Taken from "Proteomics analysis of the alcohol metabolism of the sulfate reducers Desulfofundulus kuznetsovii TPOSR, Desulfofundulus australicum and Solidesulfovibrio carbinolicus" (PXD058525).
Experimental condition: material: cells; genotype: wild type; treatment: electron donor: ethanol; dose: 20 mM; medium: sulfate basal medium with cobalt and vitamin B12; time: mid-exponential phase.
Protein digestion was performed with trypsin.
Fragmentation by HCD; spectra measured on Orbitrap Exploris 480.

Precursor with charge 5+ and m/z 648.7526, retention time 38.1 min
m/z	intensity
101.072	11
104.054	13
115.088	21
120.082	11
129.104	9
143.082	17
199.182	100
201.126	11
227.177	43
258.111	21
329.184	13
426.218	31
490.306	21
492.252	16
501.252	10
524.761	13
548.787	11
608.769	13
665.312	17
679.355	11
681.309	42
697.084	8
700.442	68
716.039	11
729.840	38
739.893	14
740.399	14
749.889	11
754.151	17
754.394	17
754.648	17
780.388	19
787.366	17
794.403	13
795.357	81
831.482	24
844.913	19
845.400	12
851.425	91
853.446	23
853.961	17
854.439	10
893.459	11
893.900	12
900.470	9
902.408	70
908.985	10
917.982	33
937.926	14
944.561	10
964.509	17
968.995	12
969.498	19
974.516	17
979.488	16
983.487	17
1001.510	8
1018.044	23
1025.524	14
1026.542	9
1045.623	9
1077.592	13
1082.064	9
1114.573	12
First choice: IILVDHSDLAQSLENLSKGELIGIYD[-18.0106]HHK (0.35) / anything else (0.65)
Measured neutral mass: 3238.727 Da
Marked peaks: Imm-Q (101.072); y1-H2O (129.104); a2 (199.182); b2 (227.177); int(QSL) (329.184); y7++ (426.218); y5 (681.309); y13++ (739.893); y13++ iso1 (740.399); y6 (794.403); y7 (851.425); y15++ (853.446); b8 (893.459); y16-H2O++ (908.985); y16++ (917.982); y8 (964.509); y17++ (974.516); y18++ (1018.044); b10 (1077.592); b20++ (1082.064)